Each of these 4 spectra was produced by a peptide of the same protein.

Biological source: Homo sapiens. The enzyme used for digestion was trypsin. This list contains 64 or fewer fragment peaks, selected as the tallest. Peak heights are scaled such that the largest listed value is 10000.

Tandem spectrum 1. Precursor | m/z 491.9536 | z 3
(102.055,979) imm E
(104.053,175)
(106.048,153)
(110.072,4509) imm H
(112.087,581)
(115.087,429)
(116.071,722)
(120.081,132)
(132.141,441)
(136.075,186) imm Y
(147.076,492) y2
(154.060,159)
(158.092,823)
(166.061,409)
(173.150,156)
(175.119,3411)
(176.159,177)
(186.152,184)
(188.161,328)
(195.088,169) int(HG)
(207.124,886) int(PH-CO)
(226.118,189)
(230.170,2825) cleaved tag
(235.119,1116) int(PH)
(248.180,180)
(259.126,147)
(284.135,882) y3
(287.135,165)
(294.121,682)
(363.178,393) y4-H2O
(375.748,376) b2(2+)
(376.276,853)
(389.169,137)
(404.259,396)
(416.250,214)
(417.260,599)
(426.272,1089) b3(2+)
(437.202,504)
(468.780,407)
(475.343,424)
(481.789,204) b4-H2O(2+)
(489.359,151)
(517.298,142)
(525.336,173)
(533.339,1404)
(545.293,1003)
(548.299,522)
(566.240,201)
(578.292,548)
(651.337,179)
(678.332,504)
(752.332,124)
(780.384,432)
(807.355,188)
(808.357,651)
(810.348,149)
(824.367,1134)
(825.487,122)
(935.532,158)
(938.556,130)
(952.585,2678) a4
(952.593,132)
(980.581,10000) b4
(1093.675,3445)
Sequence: [+229.1629]-K[+229.1629]YTELPHGA
Estimated probability: 0.98
Competing matches: n/a

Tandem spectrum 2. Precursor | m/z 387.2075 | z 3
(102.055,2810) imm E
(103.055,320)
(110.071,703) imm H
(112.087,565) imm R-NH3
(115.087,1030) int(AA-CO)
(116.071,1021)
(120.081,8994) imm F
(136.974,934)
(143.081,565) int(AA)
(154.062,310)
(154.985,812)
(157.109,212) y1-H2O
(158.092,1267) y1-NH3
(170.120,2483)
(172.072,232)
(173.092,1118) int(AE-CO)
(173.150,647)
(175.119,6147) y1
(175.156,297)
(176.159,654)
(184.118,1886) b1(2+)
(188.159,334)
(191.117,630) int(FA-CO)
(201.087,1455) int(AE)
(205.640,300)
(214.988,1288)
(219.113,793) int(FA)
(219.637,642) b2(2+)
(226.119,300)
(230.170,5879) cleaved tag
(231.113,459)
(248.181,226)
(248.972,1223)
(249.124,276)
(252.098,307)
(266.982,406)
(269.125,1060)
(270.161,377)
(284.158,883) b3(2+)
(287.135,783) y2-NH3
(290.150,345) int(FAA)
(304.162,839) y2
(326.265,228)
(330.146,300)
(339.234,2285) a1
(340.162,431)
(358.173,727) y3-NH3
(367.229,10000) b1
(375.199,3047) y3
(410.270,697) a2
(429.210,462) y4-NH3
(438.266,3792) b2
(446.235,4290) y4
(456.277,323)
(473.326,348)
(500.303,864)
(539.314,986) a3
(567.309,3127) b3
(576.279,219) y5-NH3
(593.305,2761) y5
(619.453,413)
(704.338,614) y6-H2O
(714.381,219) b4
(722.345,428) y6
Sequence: [+229.1629]-HAEFAAER
Estimated probability: 0.99
Competing matches: n/a

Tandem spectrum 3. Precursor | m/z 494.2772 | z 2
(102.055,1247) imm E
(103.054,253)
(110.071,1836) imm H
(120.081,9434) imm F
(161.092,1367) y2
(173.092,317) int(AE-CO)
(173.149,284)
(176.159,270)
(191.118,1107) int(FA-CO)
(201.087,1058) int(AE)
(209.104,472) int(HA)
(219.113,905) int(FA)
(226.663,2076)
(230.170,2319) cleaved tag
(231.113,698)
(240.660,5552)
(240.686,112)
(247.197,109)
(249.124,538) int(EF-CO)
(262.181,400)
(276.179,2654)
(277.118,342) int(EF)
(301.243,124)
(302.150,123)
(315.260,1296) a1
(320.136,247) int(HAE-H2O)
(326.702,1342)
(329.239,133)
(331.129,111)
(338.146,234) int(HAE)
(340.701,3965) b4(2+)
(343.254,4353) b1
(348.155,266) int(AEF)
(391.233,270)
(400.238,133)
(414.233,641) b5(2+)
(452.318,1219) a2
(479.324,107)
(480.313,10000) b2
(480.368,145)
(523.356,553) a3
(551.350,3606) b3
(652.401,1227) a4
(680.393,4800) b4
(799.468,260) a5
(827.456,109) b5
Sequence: [+229.1629]-LHAEFAA
Estimated probability: 0.90
Competing matches: n/a

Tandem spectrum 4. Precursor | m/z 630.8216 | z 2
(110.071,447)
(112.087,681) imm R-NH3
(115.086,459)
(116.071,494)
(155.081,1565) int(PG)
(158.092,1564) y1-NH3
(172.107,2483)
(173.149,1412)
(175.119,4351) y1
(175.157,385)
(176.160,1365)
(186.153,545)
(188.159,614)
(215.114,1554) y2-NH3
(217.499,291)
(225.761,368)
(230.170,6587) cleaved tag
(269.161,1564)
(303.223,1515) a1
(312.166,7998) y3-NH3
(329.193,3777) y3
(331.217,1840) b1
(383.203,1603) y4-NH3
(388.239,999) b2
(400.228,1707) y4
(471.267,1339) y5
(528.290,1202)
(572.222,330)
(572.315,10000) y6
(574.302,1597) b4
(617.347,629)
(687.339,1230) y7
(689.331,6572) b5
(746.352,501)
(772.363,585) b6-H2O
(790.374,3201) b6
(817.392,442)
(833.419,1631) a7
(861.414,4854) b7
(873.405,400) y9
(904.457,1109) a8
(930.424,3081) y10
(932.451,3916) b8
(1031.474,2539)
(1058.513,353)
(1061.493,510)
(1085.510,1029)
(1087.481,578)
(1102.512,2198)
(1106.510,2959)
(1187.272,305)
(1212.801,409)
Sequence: [+229.1629]-TGGEDTAAPGR
Estimated probability: 0.99
Competing matches: n/a

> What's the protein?
dCTP pyrophosphatase 1 (DCTPP1, Q9H773).

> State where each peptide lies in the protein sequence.
TGGEDTAAPGR (12-22), LHAEFAA (37-43), HAEFAAER (38-45), KYTELPHGA (140-148).

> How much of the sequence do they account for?
Covered: 29 of 170 residues = 17%.